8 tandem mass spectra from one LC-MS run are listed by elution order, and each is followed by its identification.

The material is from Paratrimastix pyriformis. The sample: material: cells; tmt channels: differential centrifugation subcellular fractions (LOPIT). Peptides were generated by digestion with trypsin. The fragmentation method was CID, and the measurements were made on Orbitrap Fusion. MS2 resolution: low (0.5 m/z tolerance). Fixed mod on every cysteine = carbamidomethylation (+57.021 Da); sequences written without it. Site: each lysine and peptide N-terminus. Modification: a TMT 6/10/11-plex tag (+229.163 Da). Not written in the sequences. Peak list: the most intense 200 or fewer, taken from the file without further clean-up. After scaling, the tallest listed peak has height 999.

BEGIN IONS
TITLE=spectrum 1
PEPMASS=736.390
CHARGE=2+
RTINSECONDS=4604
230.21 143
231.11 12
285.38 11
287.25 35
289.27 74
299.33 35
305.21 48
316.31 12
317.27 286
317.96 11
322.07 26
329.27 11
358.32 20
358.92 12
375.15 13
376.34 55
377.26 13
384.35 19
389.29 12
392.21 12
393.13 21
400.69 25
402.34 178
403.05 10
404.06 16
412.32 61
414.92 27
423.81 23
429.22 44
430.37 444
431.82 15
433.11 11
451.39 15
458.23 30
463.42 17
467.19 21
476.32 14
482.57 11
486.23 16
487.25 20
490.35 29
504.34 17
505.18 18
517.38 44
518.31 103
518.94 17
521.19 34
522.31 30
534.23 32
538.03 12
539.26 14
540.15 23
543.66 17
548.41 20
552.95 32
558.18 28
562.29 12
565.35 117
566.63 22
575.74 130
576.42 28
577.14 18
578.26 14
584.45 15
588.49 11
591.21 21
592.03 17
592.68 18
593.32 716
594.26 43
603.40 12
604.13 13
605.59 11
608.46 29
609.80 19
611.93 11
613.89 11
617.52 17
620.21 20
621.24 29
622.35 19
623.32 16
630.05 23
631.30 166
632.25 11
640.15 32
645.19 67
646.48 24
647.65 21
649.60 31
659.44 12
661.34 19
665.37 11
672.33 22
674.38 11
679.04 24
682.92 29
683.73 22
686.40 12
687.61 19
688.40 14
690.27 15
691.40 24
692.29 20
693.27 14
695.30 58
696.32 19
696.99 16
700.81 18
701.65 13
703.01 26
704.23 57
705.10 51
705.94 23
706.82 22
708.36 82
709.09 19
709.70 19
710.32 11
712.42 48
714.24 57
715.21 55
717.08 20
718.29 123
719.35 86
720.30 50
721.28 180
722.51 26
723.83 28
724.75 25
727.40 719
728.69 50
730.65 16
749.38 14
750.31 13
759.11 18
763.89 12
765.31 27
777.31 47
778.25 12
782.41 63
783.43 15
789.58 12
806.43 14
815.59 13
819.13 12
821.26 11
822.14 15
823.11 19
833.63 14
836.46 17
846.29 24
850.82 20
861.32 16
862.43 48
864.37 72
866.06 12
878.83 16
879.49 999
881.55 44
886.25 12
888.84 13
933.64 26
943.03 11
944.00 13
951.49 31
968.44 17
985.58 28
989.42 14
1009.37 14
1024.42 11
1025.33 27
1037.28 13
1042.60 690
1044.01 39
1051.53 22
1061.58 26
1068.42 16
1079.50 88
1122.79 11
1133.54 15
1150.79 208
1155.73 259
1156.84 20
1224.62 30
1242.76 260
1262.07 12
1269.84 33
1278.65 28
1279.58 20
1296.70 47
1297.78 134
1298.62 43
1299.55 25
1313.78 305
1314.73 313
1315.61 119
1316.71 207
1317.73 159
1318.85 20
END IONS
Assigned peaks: y5 (608.46); y7 (782.41); y8 (879.49); y9 (1042.60); y10 (1155.73); b1 (317.27); b2 (430.37); b3 (593.32); b7 (951.49); b8 (1079.50); b9 (1150.79); b10 (1297.78); y8-17 (862.43); b2-18 (412.32); b7-18 (933.64); b8-18 (1061.58); a1 (289.27); a2 (402.34); a3 (565.35); p-18^2 (727.40); b3+i (594.26); y7+i (783.43); y10+i (1156.84); b10+i (1298.62)
Putative peptide: SIYPSSSQAFR
Reliability: very strong
Matched intensity: 47%

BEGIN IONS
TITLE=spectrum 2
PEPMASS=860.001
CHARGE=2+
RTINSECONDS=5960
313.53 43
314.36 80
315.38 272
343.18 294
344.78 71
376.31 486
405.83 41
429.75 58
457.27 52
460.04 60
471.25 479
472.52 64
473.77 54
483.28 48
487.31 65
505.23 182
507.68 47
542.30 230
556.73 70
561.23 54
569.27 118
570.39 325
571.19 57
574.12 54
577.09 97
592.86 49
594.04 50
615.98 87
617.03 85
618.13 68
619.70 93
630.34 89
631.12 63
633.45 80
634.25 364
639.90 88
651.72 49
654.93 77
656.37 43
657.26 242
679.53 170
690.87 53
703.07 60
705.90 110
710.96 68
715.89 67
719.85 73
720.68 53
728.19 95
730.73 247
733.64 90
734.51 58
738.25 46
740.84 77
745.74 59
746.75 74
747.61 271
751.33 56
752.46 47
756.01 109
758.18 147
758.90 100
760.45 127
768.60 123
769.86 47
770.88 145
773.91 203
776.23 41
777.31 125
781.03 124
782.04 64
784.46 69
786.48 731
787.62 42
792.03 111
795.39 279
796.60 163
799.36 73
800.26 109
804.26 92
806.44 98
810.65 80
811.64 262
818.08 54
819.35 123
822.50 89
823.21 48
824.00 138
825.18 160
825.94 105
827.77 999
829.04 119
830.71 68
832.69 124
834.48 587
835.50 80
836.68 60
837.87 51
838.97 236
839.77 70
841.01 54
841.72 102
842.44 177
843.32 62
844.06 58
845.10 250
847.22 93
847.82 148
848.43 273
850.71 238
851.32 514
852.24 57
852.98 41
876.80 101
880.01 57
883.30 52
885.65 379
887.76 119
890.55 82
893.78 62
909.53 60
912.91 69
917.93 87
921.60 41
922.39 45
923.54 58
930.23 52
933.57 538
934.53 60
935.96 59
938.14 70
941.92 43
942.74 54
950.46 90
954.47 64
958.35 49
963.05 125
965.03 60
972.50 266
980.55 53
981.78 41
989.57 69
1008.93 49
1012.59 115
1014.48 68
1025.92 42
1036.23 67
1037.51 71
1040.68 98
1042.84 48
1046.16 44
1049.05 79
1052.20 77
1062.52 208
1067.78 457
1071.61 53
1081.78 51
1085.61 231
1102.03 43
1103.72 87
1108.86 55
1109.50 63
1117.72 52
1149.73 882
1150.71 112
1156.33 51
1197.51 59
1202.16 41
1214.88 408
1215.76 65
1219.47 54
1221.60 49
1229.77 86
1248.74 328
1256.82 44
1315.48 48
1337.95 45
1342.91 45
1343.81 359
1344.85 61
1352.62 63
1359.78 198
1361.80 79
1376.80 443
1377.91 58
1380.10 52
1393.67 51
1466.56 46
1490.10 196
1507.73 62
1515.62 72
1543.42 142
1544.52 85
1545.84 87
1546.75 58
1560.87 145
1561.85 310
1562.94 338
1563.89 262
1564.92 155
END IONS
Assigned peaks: y1 (376.31); y2 (505.23); y3 (634.25); y4 (747.61); y5 (834.48); y6 (933.57); y7 (1062.52); y8 (1149.73); y9 (1248.74); y10 (1376.80); b1 (343.18); b2 (471.25); b3 (570.39); b4 (657.26); b5 (786.48); b6 (885.65); b7 (972.50); b8 (1085.61); b9 (1214.88); b10 (1343.81); y10-17 (1359.78); a1 (315.38); a3 (542.30); p-18^2 (851.32); b5+i (787.62); y5+i (835.50); y6+i (934.53); y8+i (1150.71); b9+i (1215.76); b10+i (1344.85); y10+i (1377.91)
Putative peptide: IQVSEVSIEQ[Deamidated]K
Reliability: very strong
Matched intensity: 37%

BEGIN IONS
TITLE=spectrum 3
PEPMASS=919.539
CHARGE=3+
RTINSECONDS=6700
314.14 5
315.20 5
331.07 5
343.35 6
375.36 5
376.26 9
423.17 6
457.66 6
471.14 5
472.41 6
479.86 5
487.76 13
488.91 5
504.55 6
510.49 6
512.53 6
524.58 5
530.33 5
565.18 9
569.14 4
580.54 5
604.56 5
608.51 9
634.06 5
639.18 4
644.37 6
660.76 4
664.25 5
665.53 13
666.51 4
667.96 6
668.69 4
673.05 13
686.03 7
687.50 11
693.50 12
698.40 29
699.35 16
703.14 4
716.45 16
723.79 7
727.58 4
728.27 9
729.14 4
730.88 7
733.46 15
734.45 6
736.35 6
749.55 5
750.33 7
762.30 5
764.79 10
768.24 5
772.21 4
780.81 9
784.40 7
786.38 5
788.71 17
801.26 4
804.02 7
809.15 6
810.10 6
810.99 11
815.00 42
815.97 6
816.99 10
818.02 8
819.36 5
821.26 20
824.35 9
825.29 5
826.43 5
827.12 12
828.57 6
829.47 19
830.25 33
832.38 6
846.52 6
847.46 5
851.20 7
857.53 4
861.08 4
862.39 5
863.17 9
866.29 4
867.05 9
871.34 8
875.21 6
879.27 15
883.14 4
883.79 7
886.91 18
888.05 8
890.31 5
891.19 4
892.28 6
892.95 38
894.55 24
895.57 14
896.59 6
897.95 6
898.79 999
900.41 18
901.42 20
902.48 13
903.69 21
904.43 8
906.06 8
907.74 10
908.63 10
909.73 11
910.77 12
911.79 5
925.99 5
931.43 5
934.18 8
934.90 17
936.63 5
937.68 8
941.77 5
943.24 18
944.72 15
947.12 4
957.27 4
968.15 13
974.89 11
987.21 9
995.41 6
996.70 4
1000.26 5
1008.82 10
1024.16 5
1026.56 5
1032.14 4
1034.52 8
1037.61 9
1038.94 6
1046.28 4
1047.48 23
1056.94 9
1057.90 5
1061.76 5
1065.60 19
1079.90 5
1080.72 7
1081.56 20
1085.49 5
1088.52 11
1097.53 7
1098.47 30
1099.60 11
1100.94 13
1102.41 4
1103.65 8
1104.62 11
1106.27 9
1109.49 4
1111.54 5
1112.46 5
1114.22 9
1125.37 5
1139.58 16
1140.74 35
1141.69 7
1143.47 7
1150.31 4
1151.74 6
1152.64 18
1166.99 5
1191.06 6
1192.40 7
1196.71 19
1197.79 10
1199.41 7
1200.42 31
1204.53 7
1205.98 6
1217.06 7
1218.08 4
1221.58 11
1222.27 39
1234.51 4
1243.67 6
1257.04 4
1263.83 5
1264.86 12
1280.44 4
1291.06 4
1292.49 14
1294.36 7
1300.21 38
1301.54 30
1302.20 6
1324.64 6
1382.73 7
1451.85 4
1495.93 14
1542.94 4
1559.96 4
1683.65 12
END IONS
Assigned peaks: y10^2 (830.25)
Putative peptide: QTAYQLYVQTNLEQIKK at M+1
Reliability: strong
Matched intensity: 1%

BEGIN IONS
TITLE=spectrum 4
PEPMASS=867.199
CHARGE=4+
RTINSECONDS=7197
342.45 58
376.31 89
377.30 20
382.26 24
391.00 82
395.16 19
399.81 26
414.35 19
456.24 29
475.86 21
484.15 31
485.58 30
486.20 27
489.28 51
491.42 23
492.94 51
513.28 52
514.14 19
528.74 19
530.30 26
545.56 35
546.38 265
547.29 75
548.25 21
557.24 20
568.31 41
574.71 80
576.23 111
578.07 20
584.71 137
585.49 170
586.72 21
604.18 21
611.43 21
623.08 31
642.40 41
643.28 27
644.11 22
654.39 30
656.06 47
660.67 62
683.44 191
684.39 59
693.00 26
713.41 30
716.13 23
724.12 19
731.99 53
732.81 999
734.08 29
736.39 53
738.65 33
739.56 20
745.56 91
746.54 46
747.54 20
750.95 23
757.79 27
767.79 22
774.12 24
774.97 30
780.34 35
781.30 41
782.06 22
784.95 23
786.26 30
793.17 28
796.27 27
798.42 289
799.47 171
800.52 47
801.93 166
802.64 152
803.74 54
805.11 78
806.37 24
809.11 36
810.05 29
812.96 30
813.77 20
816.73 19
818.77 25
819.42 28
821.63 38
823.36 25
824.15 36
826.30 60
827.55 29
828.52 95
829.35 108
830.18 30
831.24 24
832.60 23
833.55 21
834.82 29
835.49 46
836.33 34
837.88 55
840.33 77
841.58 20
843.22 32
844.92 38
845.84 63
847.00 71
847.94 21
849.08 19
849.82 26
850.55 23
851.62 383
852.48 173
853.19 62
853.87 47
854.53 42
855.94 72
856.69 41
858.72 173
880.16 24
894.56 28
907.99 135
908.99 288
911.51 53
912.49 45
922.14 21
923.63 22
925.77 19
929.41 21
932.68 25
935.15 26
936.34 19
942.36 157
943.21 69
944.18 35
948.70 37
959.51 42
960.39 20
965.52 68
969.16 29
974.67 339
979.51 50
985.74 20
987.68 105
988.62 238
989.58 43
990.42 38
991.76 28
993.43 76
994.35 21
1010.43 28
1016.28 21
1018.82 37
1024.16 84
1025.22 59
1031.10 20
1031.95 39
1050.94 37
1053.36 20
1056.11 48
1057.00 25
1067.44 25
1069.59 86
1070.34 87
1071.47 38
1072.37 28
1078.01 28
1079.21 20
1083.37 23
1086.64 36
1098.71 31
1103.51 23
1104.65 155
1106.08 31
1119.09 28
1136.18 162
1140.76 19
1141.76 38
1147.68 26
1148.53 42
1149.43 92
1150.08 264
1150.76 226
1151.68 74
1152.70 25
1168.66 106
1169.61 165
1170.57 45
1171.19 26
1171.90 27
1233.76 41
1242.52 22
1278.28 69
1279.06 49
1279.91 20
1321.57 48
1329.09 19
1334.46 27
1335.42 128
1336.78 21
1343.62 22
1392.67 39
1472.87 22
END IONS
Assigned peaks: y1 (376.31); y2 (489.28); y3 (546.38); y4 (683.44); y5 (798.42); y6 (911.51); y8 (1168.66); y22^3 (942.36); b3 (513.28); b4 (642.40); b5 (713.41); b6 (828.52); b8 (1147.68); b12^2 (745.56); b13^2 (801.93); b14^2 (851.62); b15^2 (907.99); b17^2 (1069.59); b18^2 (1149.43); y1+i (377.30); b3+i (514.14); y3+i (547.29); y4+i (684.39); y5+i (799.47)
Putative peptide: ALVEADRYPGTSLVICYCPCIN[Deamidated]HGLK
Reliability: strong
Matched intensity: 22%

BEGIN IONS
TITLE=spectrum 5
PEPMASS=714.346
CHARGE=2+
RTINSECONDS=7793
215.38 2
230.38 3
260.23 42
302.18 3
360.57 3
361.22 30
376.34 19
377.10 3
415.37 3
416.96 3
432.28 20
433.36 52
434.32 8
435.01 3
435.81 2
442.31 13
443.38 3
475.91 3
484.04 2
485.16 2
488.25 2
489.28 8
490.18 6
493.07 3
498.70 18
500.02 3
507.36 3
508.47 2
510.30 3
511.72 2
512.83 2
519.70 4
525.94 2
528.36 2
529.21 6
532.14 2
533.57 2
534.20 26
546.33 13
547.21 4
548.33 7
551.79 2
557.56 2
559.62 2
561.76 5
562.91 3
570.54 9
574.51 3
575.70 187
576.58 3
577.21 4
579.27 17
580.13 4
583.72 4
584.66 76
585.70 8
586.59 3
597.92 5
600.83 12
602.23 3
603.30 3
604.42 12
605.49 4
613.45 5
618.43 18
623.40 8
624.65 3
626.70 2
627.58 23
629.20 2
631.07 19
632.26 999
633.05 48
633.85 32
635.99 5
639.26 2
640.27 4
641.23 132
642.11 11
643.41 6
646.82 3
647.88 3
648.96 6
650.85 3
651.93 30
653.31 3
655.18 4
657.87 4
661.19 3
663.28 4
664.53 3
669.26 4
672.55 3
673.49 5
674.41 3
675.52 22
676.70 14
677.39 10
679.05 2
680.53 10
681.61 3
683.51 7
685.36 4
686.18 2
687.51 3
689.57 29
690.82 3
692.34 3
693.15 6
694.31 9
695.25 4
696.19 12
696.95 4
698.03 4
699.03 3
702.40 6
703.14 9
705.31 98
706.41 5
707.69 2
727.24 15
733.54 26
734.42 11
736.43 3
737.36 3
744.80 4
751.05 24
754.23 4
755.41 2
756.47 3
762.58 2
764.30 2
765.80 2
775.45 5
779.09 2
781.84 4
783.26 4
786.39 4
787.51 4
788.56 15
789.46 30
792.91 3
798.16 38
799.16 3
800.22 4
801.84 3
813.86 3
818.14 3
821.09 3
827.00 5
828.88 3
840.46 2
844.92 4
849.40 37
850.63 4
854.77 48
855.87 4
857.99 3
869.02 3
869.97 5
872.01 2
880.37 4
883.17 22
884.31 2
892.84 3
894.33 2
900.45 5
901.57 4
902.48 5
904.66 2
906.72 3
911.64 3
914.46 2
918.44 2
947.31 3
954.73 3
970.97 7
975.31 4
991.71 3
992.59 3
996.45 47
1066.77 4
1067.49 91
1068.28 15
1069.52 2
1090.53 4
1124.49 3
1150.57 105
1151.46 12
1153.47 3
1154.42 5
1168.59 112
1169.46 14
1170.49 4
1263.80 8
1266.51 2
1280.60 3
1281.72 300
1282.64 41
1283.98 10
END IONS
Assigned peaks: y2 (260.23); y3 (361.22); y4 (432.28); b5 (849.40); b6 (996.45); b7 (1067.49); b8 (1168.59); b9 (1281.72); b8-18 (1150.57); p-18^2 (705.31); b8-18+i (1151.46); b8+i (1169.46); b9+i (1282.64)
Putative peptide: GTCWDFATIQ
Reliability: very strong
Matched intensity: 26%

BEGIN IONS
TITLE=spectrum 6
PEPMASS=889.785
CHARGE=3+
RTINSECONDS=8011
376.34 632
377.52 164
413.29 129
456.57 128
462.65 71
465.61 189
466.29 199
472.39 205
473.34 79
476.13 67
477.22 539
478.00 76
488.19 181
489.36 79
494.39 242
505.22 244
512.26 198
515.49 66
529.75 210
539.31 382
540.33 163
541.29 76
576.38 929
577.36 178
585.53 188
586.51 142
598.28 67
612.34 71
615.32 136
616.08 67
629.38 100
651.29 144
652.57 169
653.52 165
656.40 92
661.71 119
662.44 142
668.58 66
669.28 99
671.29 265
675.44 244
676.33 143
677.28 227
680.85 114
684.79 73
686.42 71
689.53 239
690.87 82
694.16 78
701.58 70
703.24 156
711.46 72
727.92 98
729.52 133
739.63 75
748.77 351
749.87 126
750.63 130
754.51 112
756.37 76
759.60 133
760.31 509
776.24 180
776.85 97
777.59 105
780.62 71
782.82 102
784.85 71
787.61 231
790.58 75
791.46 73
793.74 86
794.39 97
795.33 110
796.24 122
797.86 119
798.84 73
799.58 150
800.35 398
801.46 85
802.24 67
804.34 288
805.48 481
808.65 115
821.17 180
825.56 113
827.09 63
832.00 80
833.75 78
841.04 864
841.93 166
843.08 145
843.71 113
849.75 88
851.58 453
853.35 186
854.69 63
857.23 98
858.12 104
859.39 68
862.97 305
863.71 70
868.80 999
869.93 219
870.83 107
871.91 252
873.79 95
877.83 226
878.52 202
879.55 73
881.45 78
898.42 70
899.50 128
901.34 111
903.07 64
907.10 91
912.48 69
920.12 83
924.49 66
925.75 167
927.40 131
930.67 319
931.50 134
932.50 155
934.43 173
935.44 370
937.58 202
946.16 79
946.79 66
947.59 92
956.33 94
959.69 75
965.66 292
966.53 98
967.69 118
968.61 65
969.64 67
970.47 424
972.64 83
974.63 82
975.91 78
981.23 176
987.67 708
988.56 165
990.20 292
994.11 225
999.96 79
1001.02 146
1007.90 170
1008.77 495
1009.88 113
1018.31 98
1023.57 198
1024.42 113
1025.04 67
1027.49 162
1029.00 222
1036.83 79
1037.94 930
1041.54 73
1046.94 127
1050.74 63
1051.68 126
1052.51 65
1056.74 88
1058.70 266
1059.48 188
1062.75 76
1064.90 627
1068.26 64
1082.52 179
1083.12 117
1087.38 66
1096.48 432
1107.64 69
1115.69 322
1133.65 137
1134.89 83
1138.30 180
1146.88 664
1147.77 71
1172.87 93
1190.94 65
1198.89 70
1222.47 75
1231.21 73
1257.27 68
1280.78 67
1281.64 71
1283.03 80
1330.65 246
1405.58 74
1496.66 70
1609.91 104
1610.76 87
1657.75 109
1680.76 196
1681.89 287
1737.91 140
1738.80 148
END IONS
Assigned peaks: y1 (376.34); y2 (477.22); y3 (576.38); y4 (689.53); y7 (930.67); y8 (987.67); y9 (1058.70); b3 (585.53); b4 (656.40); b6 (947.59); b7 (1107.64); b11 (1496.66); b11^2 (748.77); b12^2 (805.48); b13 (1680.76); b13^2 (841.04); b14 (1737.91); b17^2 (990.20); b19^2 (1096.48); b20^2 (1146.88); y8-18 (969.64); y1+i (377.52); y3+i (577.36); y7+i (931.50); y8+i (988.56); b14+i (1738.80)
Putative peptide: LLEAMCCDGGCIAGPGSIVTK
Reliability: very strong
Matched intensity: 25%

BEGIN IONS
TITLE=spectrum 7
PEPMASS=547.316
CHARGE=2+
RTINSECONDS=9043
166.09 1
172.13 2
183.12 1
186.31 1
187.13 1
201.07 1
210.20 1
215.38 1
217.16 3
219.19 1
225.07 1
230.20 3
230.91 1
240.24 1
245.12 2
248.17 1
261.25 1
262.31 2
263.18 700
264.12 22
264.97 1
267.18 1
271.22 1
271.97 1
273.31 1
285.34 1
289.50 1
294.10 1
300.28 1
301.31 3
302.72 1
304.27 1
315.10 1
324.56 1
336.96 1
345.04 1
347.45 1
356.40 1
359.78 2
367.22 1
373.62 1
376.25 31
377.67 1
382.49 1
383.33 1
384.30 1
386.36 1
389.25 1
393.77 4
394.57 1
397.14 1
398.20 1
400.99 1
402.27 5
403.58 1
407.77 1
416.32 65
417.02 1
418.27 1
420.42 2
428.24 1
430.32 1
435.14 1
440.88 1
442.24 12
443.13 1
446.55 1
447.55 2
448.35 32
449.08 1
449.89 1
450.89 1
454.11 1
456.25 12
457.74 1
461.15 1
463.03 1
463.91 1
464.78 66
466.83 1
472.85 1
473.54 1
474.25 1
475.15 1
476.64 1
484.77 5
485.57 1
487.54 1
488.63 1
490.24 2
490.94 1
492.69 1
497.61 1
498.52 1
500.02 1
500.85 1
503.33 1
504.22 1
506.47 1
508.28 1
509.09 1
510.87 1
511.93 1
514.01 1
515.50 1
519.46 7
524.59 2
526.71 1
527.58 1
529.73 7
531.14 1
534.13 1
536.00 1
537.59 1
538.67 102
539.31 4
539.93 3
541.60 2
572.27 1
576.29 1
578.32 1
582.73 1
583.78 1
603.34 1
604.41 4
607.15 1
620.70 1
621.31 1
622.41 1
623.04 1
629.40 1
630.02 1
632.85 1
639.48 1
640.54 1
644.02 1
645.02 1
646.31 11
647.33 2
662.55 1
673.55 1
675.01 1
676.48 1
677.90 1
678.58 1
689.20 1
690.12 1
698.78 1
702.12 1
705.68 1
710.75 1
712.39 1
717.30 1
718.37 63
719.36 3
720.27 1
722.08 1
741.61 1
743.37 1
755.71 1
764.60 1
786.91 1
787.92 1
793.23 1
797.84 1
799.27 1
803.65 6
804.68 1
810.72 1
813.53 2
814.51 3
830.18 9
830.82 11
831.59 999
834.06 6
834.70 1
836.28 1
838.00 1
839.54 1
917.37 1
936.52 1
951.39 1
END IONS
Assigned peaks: y2 (263.18); y3 (376.25); b2 (448.35); b5 (718.37); b6 (831.59); p-18^2 (538.67); b5+i (719.36)
Putative peptide: AFVGNLPF
Reliability: strong
Matched intensity: 84%

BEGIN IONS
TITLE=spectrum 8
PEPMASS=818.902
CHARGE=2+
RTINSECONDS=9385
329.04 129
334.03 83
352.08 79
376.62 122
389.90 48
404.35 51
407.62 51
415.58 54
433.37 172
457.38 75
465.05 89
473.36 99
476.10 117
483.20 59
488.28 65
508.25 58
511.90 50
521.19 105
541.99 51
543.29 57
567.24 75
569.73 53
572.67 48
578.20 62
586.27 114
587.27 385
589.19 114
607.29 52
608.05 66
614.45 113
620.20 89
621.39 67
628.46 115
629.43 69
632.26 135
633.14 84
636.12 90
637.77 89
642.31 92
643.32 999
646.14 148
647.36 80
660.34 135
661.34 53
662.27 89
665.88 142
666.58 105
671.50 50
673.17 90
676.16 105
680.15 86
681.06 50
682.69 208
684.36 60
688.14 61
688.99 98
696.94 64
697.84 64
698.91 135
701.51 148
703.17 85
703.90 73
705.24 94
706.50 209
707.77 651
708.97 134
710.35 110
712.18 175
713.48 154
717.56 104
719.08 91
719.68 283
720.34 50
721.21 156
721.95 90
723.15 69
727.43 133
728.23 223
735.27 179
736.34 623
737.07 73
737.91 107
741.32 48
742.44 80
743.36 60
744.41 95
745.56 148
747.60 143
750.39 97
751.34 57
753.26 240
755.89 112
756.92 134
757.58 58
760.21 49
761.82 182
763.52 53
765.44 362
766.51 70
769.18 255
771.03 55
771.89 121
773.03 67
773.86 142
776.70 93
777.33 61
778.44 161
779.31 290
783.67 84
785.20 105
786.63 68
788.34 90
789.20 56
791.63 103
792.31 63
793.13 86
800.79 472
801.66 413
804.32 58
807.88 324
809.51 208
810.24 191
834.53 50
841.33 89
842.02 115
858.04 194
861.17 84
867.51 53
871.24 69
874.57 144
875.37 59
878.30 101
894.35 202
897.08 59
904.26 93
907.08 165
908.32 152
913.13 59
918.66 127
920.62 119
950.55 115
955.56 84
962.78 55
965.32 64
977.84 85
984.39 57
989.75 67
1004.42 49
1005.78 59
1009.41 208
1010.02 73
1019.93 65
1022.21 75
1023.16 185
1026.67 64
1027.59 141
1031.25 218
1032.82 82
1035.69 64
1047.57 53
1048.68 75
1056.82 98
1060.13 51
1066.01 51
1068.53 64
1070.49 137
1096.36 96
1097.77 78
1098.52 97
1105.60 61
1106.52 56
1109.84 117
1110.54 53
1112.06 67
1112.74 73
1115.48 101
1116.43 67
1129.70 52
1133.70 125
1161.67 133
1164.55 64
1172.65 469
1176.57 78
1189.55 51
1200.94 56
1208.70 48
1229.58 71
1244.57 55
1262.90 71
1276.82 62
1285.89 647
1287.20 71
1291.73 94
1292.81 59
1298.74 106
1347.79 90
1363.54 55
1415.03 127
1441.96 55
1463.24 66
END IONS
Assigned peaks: y3 (352.08); y4 (465.05); y9 (1070.49); b3 (567.24); b5 (779.31); b6 (894.35); b7 (1009.41); b8 (1172.65)
Putative peptide: SSYVLDDYIEGF
Reliability: strong
Matched intensity: 7%